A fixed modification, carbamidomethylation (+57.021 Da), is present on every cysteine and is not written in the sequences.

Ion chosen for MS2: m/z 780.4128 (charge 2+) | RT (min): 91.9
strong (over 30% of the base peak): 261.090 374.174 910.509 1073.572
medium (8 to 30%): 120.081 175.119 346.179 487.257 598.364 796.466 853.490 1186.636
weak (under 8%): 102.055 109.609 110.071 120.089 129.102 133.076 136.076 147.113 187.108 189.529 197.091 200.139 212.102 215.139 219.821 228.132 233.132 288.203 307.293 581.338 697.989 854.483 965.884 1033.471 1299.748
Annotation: {"136.076": "immonium Y", "175.119": "y1", "197.091": "b2-CH4SO", "212.102": "int. PN", "261.090": "b2", "288.203": "y2", "346.179": "a3", "374.174": "b3", "487.257": "b4", "581.338": "y5-NH3", "598.364": "y5", "796.466": "y7", "853.490": "y8", "910.509": "y9", "1073.572": "y10", "1299.748": "y12"}
Putative IDs: {"[+42.0106]-AM[+15.9949]ILYGGPTPNVIR": "almost certain, 99%"}
Elemental formula: C70H114N18O20S
Calculated mass: 1558.8177 Da
Error: -4.3 ppm
Matched intensity: 81%
Protein: glutathione transferase (GSTF3, A9RSP0)
Order taken from the database: A1-M2, P8-T9, P10-V12

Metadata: The study's record names Physcomitrium patens and Arabidopsis thaliana. Proteins were proteolysed with trypsin. Instrument | Q Exactive.